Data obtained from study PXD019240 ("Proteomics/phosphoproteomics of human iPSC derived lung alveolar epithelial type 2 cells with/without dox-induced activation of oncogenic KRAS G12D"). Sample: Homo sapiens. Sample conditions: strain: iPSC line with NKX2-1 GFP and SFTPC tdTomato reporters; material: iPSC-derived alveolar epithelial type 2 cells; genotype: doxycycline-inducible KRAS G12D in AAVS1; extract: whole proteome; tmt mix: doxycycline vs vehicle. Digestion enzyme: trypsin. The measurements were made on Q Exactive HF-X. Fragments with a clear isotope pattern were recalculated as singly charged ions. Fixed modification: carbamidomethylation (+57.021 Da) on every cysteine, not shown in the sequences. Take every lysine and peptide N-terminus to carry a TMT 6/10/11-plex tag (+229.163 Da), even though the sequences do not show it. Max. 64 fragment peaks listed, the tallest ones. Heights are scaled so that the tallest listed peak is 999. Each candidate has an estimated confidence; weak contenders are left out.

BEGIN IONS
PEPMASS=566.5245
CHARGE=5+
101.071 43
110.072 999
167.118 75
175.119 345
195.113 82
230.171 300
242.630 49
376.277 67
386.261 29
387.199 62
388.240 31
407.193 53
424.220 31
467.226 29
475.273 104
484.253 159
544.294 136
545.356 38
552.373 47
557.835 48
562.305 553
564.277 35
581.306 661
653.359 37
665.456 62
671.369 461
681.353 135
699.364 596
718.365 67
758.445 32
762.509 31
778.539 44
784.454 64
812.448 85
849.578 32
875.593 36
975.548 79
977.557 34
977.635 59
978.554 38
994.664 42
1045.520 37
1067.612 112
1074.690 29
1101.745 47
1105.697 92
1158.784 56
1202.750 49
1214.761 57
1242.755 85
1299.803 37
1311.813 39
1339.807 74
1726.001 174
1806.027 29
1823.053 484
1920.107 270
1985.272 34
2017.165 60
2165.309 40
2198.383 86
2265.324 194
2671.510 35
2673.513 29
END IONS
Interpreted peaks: immonium Q = 101.071; immonium H = 110.072; PP-CO internal = 167.118; y1 = 175.119; PP internal = 195.113; intact tag = 230.171; y4 2+ = 242.630; y3 = 387.199; b2 = 388.240; PPPD internal = 407.193; y4-NH3 = 467.226; b3 = 475.273; y4 = 484.253; b4-H2O = 544.294; PPK internal = 552.373; b4 = 562.305; y5-NH3 = 564.277; y5 = 581.306; PPKL internal = 665.456; a5 = 671.369; b5-H2O = 681.353; b5 = 699.364; y6 = 718.365; PPPKL internal = 762.509; PPKLL internal = 778.539; a6 = 784.454; b6 = 812.448; PPKLLA internal = 849.578; PPPKLL internal = 875.593; y9 = 1045.520; y13 = 1726.001; y14-NH3 = 1806.027; y14 = 1823.053; y15 = 1920.107; y16 = 2017.165
Possible sequences:
* GTSSHLPPPPKLLAQQHPPPDR (99%)
Elemental formula: C122[13C]8H208N34[15N]2O34
Cleavages seen: 14 of 21
Source protein: Protein PRRC2C (PRRC2C, Q9Y520)
Protein positions: 401-422
Protein's organism: Homo sapiens
Neutral mass: 2827.586 Da